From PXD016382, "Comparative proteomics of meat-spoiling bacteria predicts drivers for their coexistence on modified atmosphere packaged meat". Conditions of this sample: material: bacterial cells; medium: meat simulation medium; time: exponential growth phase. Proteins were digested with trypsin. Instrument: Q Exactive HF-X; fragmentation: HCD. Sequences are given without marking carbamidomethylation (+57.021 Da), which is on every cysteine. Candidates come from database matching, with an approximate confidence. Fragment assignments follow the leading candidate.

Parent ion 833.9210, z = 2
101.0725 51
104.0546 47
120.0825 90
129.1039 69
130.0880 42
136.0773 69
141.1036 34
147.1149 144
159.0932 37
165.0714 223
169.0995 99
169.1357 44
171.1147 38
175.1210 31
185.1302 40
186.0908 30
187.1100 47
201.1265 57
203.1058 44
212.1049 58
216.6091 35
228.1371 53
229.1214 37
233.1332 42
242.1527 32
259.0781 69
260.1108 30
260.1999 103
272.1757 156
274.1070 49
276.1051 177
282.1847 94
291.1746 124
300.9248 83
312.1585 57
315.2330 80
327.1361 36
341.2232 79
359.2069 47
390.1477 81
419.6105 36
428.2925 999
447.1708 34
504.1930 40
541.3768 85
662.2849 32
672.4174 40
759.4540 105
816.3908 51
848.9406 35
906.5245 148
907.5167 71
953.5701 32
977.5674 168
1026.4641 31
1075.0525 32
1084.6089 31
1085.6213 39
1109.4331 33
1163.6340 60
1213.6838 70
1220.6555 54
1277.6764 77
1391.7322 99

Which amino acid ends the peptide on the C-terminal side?
K = lysine.

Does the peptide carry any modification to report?
Yes, record oxidation on M1.

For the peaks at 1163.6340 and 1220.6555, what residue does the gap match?
They sit 57.0215 apart, and that matches glycine (G) (residue mass 57.0215).

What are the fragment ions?
101.0725: Q immonium
104.0546: M immonium
120.0825: F immonium
129.1039: y1-H2O
130.0880: y1-NH3
141.1036: internal PA-CO
147.1149: y1
159.0932: W immonium
169.0995: internal PA
185.1302: internal AI
212.1049: b2-CH4SO
259.0781: b2-NH3
260.1999: y2
276.1051: b2
282.1847: internal IPA
390.1477: b3
428.2925: y4
447.1708: b4
504.1930: b5
541.3768: y5
672.4174: y6
759.4540: y7
906.5245: y8
977.5674: y9
1109.4331: b10-NH3
1163.6340: y10
1220.6555: y11
1277.6764: y12
1391.7322: y13

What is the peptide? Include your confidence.
- M(ox)QNGGWAFSMIPAIK: 99%